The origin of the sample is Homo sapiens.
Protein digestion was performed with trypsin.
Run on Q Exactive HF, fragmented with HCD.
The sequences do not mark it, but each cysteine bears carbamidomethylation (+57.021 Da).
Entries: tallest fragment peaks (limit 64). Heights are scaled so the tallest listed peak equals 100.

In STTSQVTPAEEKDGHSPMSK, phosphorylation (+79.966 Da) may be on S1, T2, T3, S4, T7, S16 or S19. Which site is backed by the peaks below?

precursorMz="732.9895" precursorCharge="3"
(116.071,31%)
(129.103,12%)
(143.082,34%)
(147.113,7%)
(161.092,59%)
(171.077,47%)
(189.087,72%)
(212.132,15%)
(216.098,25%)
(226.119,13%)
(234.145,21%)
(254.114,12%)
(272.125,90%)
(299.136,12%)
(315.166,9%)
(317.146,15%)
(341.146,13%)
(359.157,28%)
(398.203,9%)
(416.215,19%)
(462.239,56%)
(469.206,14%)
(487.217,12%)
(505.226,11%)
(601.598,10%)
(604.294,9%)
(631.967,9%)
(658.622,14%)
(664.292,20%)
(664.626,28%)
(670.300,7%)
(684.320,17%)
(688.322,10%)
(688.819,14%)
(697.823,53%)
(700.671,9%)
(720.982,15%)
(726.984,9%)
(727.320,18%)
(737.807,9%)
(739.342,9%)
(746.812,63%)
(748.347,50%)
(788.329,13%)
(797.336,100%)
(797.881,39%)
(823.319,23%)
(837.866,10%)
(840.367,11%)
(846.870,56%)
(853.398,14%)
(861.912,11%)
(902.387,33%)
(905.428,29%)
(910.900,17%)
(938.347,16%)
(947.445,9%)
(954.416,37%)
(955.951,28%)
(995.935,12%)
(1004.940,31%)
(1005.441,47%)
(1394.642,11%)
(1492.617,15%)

The fragment evidence, y2 at 234.145 and y4 at 462.239, agrees with S16 but not with S19. Compatible with y13^2+ at 746.812, y7 at 823.319 and y8 at 938.347: S16. Not compatible: T7. Looking at y13^2+ at 746.812, y14^2+ at 797.336 and y15^2+ at 846.870, the match is with S16, not with S4. The modification is located at S16, i.e. STTSQVTPAEEKDGHS(ph)PMSK.

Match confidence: confident
Assignments: 147.113 [y1] | 234.145 [y2] | 462.239 [y4] | 823.319 [y7] | 938.347 [y8] | 1492.617 [y13] | 746.812 [y13^2+] | 797.336 [y14^2+] | 846.870 [y15^2+] | 910.900 [y16^2+] | 954.416 [y17^2+] | 1004.940 [y18^2+] | 670.300 [y18^3+] | 189.087 [b2] | 505.226 [b5] | 604.294 [b6] | 129.103 [y1-H2O] | 840.367 [y8-H3PO4] | 1394.642 [y13-H3PO4] | 697.823 [y13-H3PO4^2+] | 737.807 [y13-H2O^2+] | 748.347 [y14-H3PO4^2+] | 788.329 [y14-H2O^2+] | 797.881 [y15-H3PO4^2+] | 837.866 [y15-H2O^2+] | 861.912 [y16-H3PO4^2+] | 902.387 [y16-NH3^2+] | 905.428 [y17-H3PO4^2+] | 955.951 [y18-H3PO4^2+] | 995.935 [y18-H2O^2+] | 171.077 [b2-H2O] | 272.125 [b3-H2O] | 359.157 [b4-H2O] | 487.217 [b5-H2O] | 688.322 [b7-NH3] | 161.092 [a2] | 726.984 [precursor-H2O^3+] | 727.320 [precursor-NH3^3+] | 216.098 [int(SQ)] | 299.136 [int(TSQ-H2O)] | 315.166 [int(SQV)] | 317.146 [int(TSQ)] | 416.215 [int(TSQV)] | 1005.441 [y18^2+ isotope]